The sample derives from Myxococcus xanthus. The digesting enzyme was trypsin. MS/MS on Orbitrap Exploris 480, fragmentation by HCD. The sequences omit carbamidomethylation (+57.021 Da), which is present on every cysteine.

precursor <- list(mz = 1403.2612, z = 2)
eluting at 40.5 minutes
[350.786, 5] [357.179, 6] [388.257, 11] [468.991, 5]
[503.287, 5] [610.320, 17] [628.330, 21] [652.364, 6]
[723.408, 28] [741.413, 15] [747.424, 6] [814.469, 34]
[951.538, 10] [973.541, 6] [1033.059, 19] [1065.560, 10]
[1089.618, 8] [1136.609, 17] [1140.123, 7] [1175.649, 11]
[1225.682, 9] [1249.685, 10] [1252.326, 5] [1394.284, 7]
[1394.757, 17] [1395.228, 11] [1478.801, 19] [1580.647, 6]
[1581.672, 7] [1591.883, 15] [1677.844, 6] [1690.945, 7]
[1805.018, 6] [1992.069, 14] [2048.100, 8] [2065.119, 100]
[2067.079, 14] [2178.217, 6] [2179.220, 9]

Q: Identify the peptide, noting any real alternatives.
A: LGADVATLPYNVITQLANHPLTDAGIK [secure, 99%]

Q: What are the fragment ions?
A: y4 388.257, y5 503.287, y8 814.469, y9 951.538, y10 1065.560, y11 1136.609, y12 1249.685, y14 1478.801, y15 1591.883, y16 1690.945, y17 1805.018, y19 2065.119, y19(2+) 1033.059, y20 2178.217, y20(2+) 1089.618, y21(2+) 1140.123, y22(2+) 1175.649, b4 357.179, b7 628.330, b8 741.413, b19 1992.069, y19-NH3 2048.100, b7-H2O 610.320, b8-H2O 723.408, precursor-NH3(2+) 1394.757, y20 M+1 2179.220

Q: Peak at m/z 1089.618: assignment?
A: mz=1089.618; ion=y20(2+); description=the last 20 residues (LPYNVITQLANHPLTDAGIK), charge 2+

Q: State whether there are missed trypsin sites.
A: Missed sites: 0.